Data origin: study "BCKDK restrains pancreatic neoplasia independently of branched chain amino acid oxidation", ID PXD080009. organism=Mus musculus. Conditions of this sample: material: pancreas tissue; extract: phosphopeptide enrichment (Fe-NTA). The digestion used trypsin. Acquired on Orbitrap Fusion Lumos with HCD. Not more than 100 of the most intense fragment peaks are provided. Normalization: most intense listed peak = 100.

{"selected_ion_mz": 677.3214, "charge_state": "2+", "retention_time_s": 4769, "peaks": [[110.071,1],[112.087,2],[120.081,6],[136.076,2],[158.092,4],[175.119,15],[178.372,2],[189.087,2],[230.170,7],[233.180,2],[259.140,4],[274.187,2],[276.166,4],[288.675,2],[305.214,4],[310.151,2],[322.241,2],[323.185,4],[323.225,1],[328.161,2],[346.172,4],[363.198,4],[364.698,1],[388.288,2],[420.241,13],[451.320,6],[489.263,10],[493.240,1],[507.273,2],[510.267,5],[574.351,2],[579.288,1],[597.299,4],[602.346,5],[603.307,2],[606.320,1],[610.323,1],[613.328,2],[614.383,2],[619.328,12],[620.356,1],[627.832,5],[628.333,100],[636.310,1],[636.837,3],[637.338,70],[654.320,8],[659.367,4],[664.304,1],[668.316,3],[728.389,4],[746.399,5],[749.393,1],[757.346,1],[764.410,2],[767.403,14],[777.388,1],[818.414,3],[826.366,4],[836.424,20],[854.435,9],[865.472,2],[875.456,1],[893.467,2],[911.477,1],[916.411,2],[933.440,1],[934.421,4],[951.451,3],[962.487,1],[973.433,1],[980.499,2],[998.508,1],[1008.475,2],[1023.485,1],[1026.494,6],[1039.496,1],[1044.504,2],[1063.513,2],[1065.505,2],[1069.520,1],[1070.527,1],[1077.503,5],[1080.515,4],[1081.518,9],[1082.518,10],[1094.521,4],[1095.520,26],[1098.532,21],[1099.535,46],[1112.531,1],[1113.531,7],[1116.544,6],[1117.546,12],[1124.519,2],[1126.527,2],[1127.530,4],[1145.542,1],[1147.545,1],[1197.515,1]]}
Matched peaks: imm. R-NH3 at 112.087, imm. F at 120.081, y1-NH3 at 158.092, y1 at 175.119, int ST at 189.087, y2-NH3 at 259.140, y2 at 276.166, whole tag at 305.214, y3-NH3 at 346.172, y3 at 363.198, b1 at 420.241, b2-H3PO4 at 489.263, y4-NH3 at 493.240, y4 at 510.267, y5-H2O at 579.288, y5 at 597.299, b3-H3PO4 at 602.346, p-H3PO4^2 at 628.333, y6-H2O at 636.310, y6 at 654.320, b4-H3PO4 at 659.367, p-H2O^2 at 668.316, b5-H3PO4 at 746.399, y7-H2O at 749.393, b4 at 757.346, y7 at 767.403, b5-H2O at 826.366, y8-H3PO4 at 836.424, b6-H3PO4 at 893.467, b6-H2O at 973.433, b7-H3PO4 at 980.499
What it could be:
1) [+304.2071]-DS[+79.9663]LGSFSTR (99%)
Modifications: a TMTpro tag on the N-terminus and phosphorylation on S2
Elemental formula: C48[13C]7H90N13[15N]2O22P
Explained intensity: 41%
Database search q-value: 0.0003
Protein: 182 kDa tankyrase-1-binding protein (Tnks1bp1, P58871)
Residues: 865-873
Species: Mus musculus
Order taken from the database: none